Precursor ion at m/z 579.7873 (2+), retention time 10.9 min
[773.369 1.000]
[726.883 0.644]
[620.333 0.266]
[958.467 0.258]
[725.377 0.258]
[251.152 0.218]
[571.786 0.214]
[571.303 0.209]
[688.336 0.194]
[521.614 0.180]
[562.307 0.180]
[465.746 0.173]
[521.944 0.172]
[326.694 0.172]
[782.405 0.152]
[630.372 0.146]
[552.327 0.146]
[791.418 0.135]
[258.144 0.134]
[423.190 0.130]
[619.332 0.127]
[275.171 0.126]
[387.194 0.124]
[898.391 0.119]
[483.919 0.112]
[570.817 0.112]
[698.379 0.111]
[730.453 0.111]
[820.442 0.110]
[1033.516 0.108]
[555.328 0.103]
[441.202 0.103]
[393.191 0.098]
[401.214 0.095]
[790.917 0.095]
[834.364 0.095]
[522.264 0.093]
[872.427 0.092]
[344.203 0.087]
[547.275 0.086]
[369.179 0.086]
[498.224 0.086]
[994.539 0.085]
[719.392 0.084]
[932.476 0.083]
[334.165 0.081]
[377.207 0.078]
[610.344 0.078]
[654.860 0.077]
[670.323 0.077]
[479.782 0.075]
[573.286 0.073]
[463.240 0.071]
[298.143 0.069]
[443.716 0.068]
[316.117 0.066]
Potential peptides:
1. SLGQPEAAEEK | 90%
Precursor error: +3.1 ppm
Bond coverage: 4 of 10
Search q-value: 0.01
Source protein: Tetratricopeptide repeat protein (MXAN_4959, Q1D2K8)
Taxon: Myxococcus xanthus
Measured neutral mass: 1157.560 Da
Stretches of unproven order: S1-L2, P5-E6, A7-K11
Identified fragments: [(773.369, "y7"), (958.467, "y9"), (258.144, "b3"), (387.194, "y7²⁺"), (547.275, "y5"), (369.179, "b4-NH3"), (498.224, "PEAAE internal"), (298.143, "PEA internal")]

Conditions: Organism: Myxococcus xanthus DK 1622. The study asks how the phosphorylated single-domain response regulator EpsW activates exopolysaccharide biosynthesis in Myxococcus xanthus. It compares whole-cell proteomes of an epsW deletion mutant and wild type, and uses MiniTurbo proximity labelling (mTurbo-EpsW versus an sfGFP-mTurbo control) in wild type, difE and difD difG mutant backgrounds to find EpsW interaction partners. The digest was prepared with trypsin. Which instrument and fragmentation? Orbitrap Exploris 480 and HCD.